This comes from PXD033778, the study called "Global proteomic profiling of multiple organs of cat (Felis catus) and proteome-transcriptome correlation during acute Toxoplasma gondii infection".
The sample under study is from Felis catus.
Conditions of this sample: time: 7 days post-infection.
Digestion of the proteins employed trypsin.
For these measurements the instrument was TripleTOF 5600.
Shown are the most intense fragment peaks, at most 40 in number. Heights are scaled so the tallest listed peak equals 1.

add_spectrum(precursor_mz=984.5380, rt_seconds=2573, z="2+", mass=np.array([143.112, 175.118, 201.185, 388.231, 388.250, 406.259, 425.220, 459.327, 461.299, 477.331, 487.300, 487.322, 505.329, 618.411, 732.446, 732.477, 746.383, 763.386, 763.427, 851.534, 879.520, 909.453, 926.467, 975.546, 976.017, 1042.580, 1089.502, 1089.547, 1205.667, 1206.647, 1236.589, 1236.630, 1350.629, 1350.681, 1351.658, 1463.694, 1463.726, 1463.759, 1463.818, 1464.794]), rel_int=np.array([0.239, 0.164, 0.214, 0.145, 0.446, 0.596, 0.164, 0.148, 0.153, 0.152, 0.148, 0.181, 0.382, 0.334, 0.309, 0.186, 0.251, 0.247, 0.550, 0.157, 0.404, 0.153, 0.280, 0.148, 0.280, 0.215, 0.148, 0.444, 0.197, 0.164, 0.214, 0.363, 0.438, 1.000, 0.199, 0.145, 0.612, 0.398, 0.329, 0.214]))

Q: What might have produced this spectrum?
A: [+304.2054]-TVINFYYPAGLSYR
Conf.: firm

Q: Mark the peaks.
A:
175.118,y1
406.259,b1
425.220,y3
477.331,a2
487.322,b2-H2O
505.329,b2
618.411,b3
732.446,b4
746.383,y7-NH3
879.520,b5
909.453,y8-NH3
926.467,y8
976.017,precursor-NH3++
1042.580,b6
1089.547,y9
1205.667,b7
1236.589,y10
1350.629,y11
1463.726,y12

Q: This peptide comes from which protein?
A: VWFA domain-containing protein (ITGAD, A0ABI7YHW9), residues 814 to 827.

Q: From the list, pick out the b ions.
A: b1, b2, b3, b4, b5, b6 and b7.

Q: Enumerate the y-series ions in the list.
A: y1, y3, y8, y9, y10, y11 and y12.

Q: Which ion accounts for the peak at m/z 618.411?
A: That's b3 at m/z 618.411, in other words the first 3 residues (TVI), charge 1+.